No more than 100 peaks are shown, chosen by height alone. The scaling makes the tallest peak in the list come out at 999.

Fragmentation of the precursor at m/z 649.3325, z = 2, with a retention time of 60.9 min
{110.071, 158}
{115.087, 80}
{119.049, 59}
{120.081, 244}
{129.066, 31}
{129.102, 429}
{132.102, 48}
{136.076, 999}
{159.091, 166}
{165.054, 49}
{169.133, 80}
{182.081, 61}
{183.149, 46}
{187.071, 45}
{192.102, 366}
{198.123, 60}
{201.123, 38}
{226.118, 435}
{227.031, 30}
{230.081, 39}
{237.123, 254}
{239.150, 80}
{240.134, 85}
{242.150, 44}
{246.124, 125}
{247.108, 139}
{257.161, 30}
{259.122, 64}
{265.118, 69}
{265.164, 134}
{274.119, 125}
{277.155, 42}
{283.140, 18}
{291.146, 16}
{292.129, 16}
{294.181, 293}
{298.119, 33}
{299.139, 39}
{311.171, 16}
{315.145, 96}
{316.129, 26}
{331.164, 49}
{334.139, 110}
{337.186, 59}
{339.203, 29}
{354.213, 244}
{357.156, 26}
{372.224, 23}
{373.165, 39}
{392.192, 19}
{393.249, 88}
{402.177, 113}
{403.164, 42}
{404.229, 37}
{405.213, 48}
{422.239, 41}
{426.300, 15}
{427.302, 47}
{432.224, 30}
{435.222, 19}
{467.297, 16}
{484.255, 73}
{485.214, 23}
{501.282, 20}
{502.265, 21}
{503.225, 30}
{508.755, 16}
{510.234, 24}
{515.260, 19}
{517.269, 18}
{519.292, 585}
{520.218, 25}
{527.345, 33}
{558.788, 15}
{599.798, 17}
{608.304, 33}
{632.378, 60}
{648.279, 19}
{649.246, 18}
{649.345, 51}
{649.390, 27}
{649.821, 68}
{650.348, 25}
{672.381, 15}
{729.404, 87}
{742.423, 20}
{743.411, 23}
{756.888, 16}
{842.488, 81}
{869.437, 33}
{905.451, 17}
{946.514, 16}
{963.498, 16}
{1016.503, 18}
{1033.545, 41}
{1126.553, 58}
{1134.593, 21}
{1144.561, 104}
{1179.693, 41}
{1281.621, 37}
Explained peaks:
y2 294.181
y3 422.239
y4 519.292
y5 632.378
y7 946.514
y8 1033.545
y9 1134.593
b2 265.118
y2-NH3 277.155
y3-H2O 404.229
y3-NH3 405.213
y4-H2O 501.282
y4-NH3 502.265
y6-NH3 743.411
b2-H2O 247.108
b3-H2O 334.139
b4-H2O 520.218
a2 237.123
int(PQ-CO) 198.123
int(PQ) 226.118
int(QI) 242.150
int(SW-CO) 246.124
int(QK) 257.161
int(SW) 274.119
int(WQ) 315.145
int(QIP) 339.203
int(PQK) 354.213
int(SWQ) 402.177
int(IPQK) 467.297
int(TSWQ) 503.225
int(SWQI) 515.260
immonium F 120.081
immonium Y 136.076
immonium W 159.091
Peptide: YTSWQIPQKF (confidence 99%)
Modified residues: none
Formula: C63H88N14O16
Monoisotopic mass: 1296.6503 Da
Precursor error: +0.1 ppm
Matched intensity: 57%
Protein: C-C motif chemokine 18 (CCL18, P55774)
Protein positions: 34-43
Species: Homo sapiens

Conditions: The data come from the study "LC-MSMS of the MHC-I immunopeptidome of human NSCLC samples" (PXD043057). The sample analysed here came from Homo sapiens. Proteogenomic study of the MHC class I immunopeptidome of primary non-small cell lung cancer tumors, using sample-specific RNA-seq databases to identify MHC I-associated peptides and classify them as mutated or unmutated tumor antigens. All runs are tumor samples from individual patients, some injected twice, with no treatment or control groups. Sample details: material: lung tumor tissue; clinical group: non-small cell lung carcinoma; extract: MHC class I immunoprecipitation (W6/32), eluted peptides. The peptides went into the measurement without being digested by a protease. The mass spectrometer used for acquisition was orbitrap.